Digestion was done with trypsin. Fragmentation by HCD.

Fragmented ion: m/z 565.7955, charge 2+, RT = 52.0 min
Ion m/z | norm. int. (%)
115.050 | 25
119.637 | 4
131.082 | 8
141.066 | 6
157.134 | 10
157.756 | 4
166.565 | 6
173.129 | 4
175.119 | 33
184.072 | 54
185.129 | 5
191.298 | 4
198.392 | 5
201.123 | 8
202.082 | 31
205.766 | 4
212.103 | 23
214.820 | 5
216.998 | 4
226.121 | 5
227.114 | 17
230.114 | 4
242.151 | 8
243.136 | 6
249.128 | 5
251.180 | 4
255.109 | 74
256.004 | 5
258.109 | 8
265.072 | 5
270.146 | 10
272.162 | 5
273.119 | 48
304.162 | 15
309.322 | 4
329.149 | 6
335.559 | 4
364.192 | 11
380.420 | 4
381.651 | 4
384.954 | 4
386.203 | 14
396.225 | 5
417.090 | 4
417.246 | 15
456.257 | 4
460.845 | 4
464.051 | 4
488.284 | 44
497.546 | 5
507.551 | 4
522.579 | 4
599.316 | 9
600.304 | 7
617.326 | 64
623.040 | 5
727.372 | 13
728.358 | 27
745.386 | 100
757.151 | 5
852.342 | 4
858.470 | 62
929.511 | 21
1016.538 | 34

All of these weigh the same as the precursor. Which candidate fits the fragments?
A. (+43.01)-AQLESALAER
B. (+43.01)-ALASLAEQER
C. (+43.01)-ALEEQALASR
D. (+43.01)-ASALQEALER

(+43.01)-ASALQEALER, candidate D.

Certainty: 0.99
Assignments: 175.119 -> y1; 304.162 -> y2; 417.246 -> y3; 488.284 -> y4; 617.326 -> y5; 745.386 -> y6; 858.470 -> y7; 929.511 -> y8; 1016.538 -> y9; 115.050 -> b1; 202.082 -> b2; 273.119 -> b3; 386.203 -> b4; 599.316 -> y5-H2O; 600.304 -> y5-NH3; 727.372 -> y6-H2O; 728.358 -> y6-NH3; 364.192 -> y6-H2O^2; 456.257 -> y8-H2O^2; 184.072 -> b2-H2O; 255.109 -> b3-H2O; 157.134 -> int(AL-CO); 185.129 -> int(AL); 230.114 -> int(QE-CO); 242.151 -> int(LQ); 243.136 -> int(LE); 258.109 -> int(QE); 272.162 -> int(SAL); 329.149 -> int(QEA)